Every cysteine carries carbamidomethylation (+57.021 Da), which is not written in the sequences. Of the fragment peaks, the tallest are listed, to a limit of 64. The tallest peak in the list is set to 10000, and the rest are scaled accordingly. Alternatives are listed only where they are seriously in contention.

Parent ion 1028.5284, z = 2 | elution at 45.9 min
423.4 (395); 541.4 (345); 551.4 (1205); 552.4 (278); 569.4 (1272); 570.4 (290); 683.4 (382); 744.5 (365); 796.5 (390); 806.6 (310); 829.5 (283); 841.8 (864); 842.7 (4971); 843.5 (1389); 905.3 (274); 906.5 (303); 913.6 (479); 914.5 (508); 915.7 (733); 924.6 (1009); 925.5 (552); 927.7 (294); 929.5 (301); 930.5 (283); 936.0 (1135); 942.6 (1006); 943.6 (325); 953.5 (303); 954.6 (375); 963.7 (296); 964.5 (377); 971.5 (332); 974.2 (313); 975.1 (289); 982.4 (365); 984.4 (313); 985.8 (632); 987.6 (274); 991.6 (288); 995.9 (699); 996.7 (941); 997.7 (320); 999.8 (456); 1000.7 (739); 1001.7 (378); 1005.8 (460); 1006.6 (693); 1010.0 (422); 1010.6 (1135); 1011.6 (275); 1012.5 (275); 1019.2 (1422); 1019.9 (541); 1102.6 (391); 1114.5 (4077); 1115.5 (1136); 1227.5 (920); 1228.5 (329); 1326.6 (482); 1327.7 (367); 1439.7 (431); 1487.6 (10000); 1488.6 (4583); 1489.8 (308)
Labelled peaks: 541.4 [a5] | 551.4 [b5-H2O] | 569.4 [b5] | 570.4 [b5 M+1] | 744.5 [y13^2+] | 829.5 [b7] | 842.7 [y15-H2O^2+] | 914.5 [a8] | 924.6 [b8-H2O] | 942.6 [b8] | 943.6 [b8 M+1] | 1019.2 [prec-H2O^2+] | 1114.5 [y10] | 1115.5 [y10 M+1] | 1227.5 [y11] | 1228.5 [y11 M+1] | 1439.7 [b13-NH3] | 1487.6 [y13] | 1488.6 [y13 M+1]
Peptide call: LLQTLPYLPSCAVQCHVG (probable)
Mods: only the fixed ones | Formula: C91H146N24O26S2 | Mass error: +6.9 ppm | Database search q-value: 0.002 | Order not shown by the fragments: L1-L5, P6-Y7, P9-G18

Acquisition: Sample conditions: run type: standard; material: synthetic tryptic peptide pool. Acquired on Orbitrap Fusion ETD with CID. Fragments were measured at unit resolution, so match them within 0.5 m/z. No biological sample was used; the peptides were synthesised.